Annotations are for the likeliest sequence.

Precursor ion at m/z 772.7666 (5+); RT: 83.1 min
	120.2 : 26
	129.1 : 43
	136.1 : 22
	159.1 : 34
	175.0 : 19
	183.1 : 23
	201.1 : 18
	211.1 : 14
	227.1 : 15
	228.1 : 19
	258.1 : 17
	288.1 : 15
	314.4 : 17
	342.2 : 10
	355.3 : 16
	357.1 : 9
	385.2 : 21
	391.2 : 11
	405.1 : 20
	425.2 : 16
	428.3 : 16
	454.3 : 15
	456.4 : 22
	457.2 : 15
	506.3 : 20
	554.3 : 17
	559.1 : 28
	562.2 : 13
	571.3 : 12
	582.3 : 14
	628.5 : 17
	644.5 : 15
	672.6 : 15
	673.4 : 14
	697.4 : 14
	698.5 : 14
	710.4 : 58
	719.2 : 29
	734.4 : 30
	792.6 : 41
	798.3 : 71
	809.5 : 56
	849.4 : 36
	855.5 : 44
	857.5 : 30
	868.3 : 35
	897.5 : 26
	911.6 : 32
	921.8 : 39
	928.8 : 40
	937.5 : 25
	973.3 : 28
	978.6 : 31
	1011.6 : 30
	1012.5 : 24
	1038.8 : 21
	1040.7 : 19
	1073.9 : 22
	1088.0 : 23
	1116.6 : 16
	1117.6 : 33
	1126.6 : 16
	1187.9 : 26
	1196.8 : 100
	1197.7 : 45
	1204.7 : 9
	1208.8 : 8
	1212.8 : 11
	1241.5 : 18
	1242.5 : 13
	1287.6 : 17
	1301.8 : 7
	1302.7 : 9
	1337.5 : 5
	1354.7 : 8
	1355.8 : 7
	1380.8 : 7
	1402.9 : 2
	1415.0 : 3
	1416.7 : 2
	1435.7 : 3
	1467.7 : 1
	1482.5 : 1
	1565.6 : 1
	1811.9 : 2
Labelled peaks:
- 798.3: b6
- 809.5: b21+++
- 855.5: y6
- 792.6: y19+++
- 159.1: imm(W)
- 1011.6: y8
- 120.2: imm(F)
- 1187.9: y19++
- 937.5: y7-NH3
- 1073.9: y17++
- 506.3: y8++
- 175.0: y1
- 1287.6: y10 or b22++
- 554.3: y4
- 425.2: y3
- 428.3: y6++
- 288.1: y2
- 644.5: y10++
- 1204.7: b9 or b21-H2O++
Peptide call: FCCEWEHRIGAPGVEEIKNNLFFEGVDWEHIR, 0.99
Modified residues: none | Calculated mass: 3858.8035 Da | Explained intensity: 29% | Bond coverage: 11 of 31 | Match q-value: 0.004 | Protein match: Serine/threonine-protein kinase 38 (Stk38, Q91VJ4) | Protein's organism: Mus musculus | Order taken from the database: F1-E6, H7-G13, V14-E15, E16-L21, F23-E24, G25-V26, D27-W28

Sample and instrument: Sample: Mus musculus. Experimental condition: strain: TX1072 female embryonic stem cell line or derived clone; material: embryonic stem cell nuclear extract; extract: anti-FLAG immunoprecipitation, on-bead digest. The protease here was trypsin. Instrument: Orbitrap Fusion (fragmentation by HCD). Fragment masses are of low resolution, good to about 0.5 m/z.